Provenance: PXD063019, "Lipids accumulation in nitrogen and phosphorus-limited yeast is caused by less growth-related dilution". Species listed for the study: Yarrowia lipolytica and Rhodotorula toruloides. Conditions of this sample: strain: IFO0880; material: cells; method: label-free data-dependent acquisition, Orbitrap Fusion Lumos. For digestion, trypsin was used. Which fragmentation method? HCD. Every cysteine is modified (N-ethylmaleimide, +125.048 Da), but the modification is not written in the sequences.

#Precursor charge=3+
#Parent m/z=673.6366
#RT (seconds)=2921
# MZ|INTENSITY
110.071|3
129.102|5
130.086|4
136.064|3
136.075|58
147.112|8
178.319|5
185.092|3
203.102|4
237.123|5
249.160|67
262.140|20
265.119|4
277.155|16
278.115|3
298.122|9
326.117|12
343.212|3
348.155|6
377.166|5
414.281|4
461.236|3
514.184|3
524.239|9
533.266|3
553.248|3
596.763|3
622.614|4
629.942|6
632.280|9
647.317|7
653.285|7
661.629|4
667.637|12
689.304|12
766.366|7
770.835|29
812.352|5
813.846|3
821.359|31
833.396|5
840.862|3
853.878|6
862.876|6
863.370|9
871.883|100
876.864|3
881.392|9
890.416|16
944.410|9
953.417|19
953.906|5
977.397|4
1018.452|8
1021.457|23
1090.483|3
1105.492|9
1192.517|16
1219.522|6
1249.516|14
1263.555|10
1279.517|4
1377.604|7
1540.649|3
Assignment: LYTTYNASSHDIEFDDK
Probability: 99%
Modifications: none
Backbone bonds with an ion: 16 of 16
Specificity: one end was not made by the enzyme
Residues the ladder does not order: none
Fragment assignments:
110.071	Imm-H
129.102	y1-H2O
130.086	y1-NH3
136.075	Imm-Y
147.112	y1
185.092	int. TT-H2O
203.102	int. TT
237.123	int. YT-CO
249.160	a2
262.140	y2
265.119	int. YT
277.155	b2
278.115	int. YN
377.166	y3
524.239	y4
553.248	y9++
596.763	y10++
632.280	y11++
653.285	y5
667.637	prec-H2O+++
689.304	y12++
766.366	y6
770.835	y13++
812.352	y14-H2O++
821.359	y14++
862.876	y15-H2O++
863.370	y15-H2O++ isotope
871.883	y15++
881.392	y7
944.410	y16-H2O++
953.417	y16++
1018.452	y8
1105.492	y9
1192.517	y10
1263.555	y11
1377.604	y12
1540.649	y13